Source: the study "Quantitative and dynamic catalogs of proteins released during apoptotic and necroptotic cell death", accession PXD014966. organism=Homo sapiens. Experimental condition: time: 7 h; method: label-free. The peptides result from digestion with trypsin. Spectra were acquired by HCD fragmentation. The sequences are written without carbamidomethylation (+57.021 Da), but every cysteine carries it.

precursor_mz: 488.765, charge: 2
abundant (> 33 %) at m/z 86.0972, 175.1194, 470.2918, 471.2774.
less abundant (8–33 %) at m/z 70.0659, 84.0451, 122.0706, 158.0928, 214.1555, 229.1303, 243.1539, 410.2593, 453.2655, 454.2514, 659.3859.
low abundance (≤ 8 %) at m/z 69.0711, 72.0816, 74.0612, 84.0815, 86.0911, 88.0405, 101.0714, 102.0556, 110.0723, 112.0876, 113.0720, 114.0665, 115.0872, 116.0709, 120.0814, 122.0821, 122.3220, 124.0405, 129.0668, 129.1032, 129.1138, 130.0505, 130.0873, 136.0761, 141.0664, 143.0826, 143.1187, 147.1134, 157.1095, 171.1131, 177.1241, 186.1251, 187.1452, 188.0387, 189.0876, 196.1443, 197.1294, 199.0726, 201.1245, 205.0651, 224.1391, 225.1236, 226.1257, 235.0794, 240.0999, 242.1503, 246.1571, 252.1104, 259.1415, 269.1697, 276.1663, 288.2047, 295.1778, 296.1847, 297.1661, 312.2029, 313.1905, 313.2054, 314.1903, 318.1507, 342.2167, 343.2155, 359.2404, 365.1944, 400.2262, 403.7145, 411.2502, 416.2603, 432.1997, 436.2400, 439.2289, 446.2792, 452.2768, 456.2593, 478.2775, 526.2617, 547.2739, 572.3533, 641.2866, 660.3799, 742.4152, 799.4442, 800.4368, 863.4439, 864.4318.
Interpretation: IGM[Oxidation]SVNAIR
Confidence: very strong, 99%
Modifications: oxidation on M3; Calculated mass: 975.5172 Da; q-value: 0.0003; Protein: Transcription elongation factor A protein 1 (TCEA1, P23193); Position in protein: 46-54; Organism: Homo sapiens; Measured neutral mass: 975.515 Da
Annotation:
ion	m/z
imm(V)	72.0816
imm(L/I)	86.0972
imm(R-NH3)	112.0876
imm(R)	129.1138
a_2	143.1187
y_1-H2O	157.1095
y_1-NH3	158.0928
b_2	171.1131
y_1	175.1194
y_2	288.2047
b_3	318.1507
y_3-NH3	342.2167
y_3	359.2404
y_7++	403.7145
y_4-NH3	456.2593
y_5	572.3533
y_6	659.3859
y_8-CH4SO	799.4442
y_8	863.4439